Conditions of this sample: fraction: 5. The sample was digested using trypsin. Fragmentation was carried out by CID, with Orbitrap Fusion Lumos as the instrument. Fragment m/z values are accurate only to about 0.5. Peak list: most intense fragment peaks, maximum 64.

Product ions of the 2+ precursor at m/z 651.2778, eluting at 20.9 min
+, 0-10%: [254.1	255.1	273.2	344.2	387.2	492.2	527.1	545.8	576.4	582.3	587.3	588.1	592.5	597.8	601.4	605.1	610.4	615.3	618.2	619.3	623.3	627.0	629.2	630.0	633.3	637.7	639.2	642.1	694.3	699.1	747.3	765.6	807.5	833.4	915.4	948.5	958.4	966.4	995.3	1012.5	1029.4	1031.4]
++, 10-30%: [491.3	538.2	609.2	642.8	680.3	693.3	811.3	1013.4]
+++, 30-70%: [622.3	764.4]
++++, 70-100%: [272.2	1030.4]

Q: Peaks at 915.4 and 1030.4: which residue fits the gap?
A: Observed difference: 115.0. Matching residue: aspartate (D). Residue mass: 115.0.

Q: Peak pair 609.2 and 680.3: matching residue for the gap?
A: The observed gap, 71.1, agrees with the residue mass of alanine (A), 71.0.

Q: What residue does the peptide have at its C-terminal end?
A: R = arginine.

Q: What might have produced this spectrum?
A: [+229.1629]-NM[+15.9949]MAAC[+47.9847]DPR
Match confidence: 90%
Other candidates: none close

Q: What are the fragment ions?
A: 272.2 -> y2+ | 387.2 -> y3+ | 538.2 -> y4+ | 609.2 -> y5+ | 680.3 -> y6+ | 811.3 -> y7+ | 958.4 -> y8+ | 344.2 -> b1+ | 491.3 -> b2+ | 622.3 -> b3+ | 693.3 -> b4+ | 764.4 -> b5+ | 915.4 -> b6+ | 1030.4 -> b7+ | 254.1 -> y2-H2O+ | 255.1 -> y2-NH3+ | 747.3 -> b5-NH3+ | 1012.5 -> b7-H2O+ | 1013.4 -> b7-NH3+ | 492.2 -> b2+ 13C | 610.4 -> y5+ 13C | 623.3 -> b3+ 13C | 694.3 -> b4+ 13C | 765.6 -> b5+ 13C | 1031.4 -> b7+ 13C

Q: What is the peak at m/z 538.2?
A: The peak at m/z 538.2 belongs to y4+, i.e. the last 4 residues (CDPR), charge 1+.